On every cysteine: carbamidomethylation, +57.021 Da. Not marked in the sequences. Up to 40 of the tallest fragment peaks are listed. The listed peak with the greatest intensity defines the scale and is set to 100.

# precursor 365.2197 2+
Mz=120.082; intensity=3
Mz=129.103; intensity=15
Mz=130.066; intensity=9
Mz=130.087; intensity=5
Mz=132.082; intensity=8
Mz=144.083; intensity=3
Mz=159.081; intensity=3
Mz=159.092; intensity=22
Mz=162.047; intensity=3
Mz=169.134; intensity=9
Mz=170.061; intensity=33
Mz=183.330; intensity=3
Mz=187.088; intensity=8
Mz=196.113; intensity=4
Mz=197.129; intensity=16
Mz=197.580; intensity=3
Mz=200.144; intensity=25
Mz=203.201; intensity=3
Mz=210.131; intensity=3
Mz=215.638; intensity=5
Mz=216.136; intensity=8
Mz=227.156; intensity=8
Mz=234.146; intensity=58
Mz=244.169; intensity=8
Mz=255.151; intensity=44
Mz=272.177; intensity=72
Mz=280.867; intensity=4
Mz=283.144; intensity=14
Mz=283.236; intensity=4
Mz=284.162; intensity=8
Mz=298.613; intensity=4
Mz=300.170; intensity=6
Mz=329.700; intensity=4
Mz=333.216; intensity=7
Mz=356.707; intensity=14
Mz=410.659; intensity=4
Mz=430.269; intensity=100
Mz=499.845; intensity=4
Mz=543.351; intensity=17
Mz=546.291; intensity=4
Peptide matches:
* WLPVSK - 0.95
Formula: C36H56N8O8 | Calculated monoisotopic mass: 728.4221 Da | Mass error: +3.7 ppm | Cleavages seen: 4 of 5
Peaks accounted for:
y2+ 234.146
y3+ 333.216
y4+ 430.269
y4++ 215.638
y5+ 543.351
y5++ 272.177
b2+ 300.170
y1-H2O+ 129.103
y1-NH3+ 130.087
y2-H2O+ 216.136
precursor-NH3++ 356.707
int(PV-CO) 169.134
int(PV) 197.129
int(PVS) 284.162
imm(W) 159.092

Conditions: Organism: Homo sapiens. Fragmentation used: HCD.